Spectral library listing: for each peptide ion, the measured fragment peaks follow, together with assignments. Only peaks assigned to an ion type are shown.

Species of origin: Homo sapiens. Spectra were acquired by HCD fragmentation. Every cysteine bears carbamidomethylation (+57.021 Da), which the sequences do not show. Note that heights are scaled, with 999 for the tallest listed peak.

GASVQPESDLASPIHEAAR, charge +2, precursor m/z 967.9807
129.066 33 (b2);
159.113 111 (int(SV-CO));
175.118 60 (y1);
187.107 66 (int(SV));
198.087 160 (b3-H2O);
199.107 29 (int(PE-CO));
216.098 146 (b3);
227.102 78 (int(PE));
228.134 68 (int(VQ));
246.156 30 (y2);
251.150 35 (int(IH));
287.171 82 (a4);
297.155 367 (b4-H2O);
314.134 45 (int(PES));
315.165 158 (b4);
317.193 128 (y3);
380.192 58 (int(IHE));
425.215 109 (b5-H2O);
429.161 132 (int(PESD));
443.224 46 (b5);
446.237 122 (y4);
542.245 42 (int(PESDL));
583.295 172 (y5);
613.285 37 (int(PESDLA));
696.380 30 (y6);
737.869 50 (y14-H2O^2+);
746.871 358 (y14^2+);
793.430 556 (y7);
801.895 254 (y15-H2O^2+);
880.461 489 (y8);
951.499 393 (y9);
1064.583 337 (y10);
1179.608 115 (y11);
1266.645 203 (y12);
1395.683 75 (y13);
1474.722 48 (y14-H2O);
1492.736 999 (y14);
1603.759 56 (y15-NH3)
Confidence in the match: almost certain